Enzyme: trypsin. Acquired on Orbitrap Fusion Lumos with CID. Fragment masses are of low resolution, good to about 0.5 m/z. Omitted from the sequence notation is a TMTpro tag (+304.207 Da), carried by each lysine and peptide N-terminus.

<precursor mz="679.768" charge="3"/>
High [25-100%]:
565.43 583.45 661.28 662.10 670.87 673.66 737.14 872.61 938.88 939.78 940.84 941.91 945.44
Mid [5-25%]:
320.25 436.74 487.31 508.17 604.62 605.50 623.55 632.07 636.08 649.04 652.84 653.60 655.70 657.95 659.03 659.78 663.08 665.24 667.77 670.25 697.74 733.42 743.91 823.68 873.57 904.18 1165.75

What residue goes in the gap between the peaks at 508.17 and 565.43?
The observed gap, 57.26, agrees with the residue mass of glycine (G), 57.02.

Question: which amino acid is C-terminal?
Lysine, K.

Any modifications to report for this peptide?
None.

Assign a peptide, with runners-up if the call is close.
SVIEKPPIGGK [0.99]

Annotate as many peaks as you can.
508.17 y2, 565.43 y3, 872.61 y6, 436.74 y6++, 652.84 y7++, 823.68 y10++, 604.62 b3, 733.42 b4, 1165.75 b5, 583.45 b5++, 632.07 b6++, 737.14 b8++, 605.50 b3 isotope, 873.57 y6 isotope

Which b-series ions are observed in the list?
b3, b4, b5, b6 and b8.